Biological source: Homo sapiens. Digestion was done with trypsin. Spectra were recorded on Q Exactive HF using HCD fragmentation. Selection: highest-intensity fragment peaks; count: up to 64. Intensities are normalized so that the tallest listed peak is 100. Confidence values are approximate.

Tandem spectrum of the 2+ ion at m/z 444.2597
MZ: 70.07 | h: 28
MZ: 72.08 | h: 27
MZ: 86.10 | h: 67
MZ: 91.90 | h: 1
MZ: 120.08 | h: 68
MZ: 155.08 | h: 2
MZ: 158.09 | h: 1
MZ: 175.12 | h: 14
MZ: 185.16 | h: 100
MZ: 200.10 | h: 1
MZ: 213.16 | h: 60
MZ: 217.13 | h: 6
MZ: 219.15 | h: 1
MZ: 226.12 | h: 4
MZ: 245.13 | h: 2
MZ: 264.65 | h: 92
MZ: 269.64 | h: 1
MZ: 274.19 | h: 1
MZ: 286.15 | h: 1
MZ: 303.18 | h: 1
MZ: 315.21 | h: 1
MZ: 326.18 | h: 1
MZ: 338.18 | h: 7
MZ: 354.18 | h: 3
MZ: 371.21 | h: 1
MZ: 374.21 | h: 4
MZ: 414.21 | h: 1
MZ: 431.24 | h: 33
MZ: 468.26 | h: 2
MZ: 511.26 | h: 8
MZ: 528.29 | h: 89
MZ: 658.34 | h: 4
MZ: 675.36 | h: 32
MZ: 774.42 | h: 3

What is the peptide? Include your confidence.
  LVFPGAQR	very high

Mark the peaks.
immonium P at 70.07, immonium V at 72.08, immonium L/I at 86.10, immonium F at 120.08, internal PG at 155.08, y1-NH3+ at 158.09, y1+ at 175.12, a2+ at 185.16, internal AQ at 200.10, b2+ at 213.16, internal FP-CO at 217.13, internal PGA at 226.12, internal FP at 245.13, y5++ at 264.65, y2-NH3+ at 286.15, y2+ at 303.18, y6++ at 338.18, internal PGAQ at 354.18, y3+ at 374.21, y4-NH3+ at 414.21, y4+ at 431.24, y5-NH3+ at 511.26, y5+ at 528.29, y6-NH3+ at 658.34, y6+ at 675.36, y7+ at 774.42

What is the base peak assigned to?
m/z 185.16 represents a2+, namely the first 2 residues (LV), charge 1+, minus CO.

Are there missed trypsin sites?
No missed sites.

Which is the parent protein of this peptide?
U3 small nucleolar ribonucleoprotein protein IMP4 (IMP4, Q96G21), residues 106 to 113.

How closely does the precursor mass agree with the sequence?
m/z (calc) = 444.2585; error = +2.7 ppm.